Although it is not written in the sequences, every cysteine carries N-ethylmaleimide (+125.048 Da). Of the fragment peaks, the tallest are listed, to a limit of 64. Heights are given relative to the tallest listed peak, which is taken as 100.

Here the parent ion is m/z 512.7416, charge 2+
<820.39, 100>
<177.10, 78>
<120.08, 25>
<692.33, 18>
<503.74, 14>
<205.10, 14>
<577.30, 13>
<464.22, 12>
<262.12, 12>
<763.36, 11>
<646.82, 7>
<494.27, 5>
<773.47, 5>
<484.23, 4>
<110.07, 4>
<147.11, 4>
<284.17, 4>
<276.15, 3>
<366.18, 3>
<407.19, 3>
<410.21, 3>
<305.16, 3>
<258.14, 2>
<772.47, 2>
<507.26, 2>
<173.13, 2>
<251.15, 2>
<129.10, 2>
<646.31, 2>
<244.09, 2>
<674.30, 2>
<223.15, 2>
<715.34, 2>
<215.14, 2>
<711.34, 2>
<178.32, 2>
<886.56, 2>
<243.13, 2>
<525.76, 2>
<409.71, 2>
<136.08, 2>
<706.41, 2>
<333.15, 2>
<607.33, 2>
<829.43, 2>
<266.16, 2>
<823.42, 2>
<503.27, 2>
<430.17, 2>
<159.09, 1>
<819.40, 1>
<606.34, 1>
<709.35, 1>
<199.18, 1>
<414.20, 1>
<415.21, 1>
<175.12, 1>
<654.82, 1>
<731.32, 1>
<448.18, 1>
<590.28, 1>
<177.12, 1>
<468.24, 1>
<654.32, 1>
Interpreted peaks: 147.11 is y1 +K, 276.15 is y2 +E, 407.19 is y3 +M, 464.22 is y4 +G, 577.30 is y5 +I, 692.33 is y6 +D, 763.36 is y7 +A, 820.39 is y8 +G, 484.23 is y9++ +F, 205.10 is b2 +GF, 262.12 is b3 +G, 333.15 is b4 +A, 448.18 is b5 +D, 129.10 is y1-H2O, 258.14 is y2-H2O, 430.17 is b5-H2O, 731.32 is b8-H2O, 177.10 is a2, 305.16 is a4, 503.74 is precursor-H2O++, 244.09 is int GAD, 120.08 is Imm-F
Call: GFGADIGMEK (confidence 99%)
Theoretical neutral mass: 1023.4695 Da
Intensity explained: 79%
Bond coverage: 9 of 9
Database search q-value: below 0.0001
Termini: one end was not made by the enzyme

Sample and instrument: The study's record names Yarrowia lipolytica and Rhodotorula toruloides. The peptides come from proteins digested with trypsin. Note that fragmentation was by HCD.